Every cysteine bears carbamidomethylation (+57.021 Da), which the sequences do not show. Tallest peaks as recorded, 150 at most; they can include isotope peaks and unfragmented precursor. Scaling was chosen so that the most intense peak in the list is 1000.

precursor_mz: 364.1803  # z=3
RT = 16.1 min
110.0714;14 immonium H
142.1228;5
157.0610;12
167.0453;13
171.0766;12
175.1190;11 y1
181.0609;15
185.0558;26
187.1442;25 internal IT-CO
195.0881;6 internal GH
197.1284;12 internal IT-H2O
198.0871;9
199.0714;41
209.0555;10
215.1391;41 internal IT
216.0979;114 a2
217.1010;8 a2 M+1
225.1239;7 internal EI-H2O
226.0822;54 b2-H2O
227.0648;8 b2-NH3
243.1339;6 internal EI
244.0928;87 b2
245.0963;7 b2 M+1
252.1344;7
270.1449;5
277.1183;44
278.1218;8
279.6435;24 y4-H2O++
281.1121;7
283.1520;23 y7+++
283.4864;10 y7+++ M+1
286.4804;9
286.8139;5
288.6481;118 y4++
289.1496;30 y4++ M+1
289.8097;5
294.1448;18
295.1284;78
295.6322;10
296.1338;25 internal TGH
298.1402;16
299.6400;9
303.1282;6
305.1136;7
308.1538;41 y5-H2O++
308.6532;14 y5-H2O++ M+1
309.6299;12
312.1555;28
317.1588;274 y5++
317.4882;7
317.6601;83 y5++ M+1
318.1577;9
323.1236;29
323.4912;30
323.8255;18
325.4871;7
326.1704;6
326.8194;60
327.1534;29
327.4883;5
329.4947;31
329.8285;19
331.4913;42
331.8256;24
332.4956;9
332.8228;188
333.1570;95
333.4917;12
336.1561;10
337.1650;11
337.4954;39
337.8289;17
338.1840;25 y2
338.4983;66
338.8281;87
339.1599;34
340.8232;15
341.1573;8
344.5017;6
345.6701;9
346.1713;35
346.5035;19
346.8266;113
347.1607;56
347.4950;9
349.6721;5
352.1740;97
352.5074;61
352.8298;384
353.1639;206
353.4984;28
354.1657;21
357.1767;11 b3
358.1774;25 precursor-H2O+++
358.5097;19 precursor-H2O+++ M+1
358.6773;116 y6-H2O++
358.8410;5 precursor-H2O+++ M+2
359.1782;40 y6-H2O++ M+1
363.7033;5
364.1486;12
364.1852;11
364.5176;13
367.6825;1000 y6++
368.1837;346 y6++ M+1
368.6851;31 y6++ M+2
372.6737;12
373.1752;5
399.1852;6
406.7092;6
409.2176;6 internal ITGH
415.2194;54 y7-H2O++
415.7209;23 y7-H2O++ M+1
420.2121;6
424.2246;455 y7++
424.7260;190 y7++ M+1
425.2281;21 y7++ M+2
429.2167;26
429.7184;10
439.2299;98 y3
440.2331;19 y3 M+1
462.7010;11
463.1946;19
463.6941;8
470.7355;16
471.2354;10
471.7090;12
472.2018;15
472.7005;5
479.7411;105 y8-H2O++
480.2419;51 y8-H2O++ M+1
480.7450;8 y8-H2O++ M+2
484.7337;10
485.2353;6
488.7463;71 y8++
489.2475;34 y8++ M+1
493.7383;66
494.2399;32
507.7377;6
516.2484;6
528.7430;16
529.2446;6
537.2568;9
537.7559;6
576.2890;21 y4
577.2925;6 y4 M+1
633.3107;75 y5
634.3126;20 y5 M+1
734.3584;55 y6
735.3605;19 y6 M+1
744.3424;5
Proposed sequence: NEITGHTYR, 0.99
Modifications: none | Error: -1.1 ppm | Bond coverage: 8 of 8 | Neutral mass: 1089.519 Da | Residues the ladder does not order: none

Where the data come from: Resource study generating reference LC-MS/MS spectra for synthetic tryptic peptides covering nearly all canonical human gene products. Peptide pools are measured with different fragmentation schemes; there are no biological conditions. The sample: run type: standard. MS/MS fragmentation: HCD. No biological sample was used; the peptides were synthesised.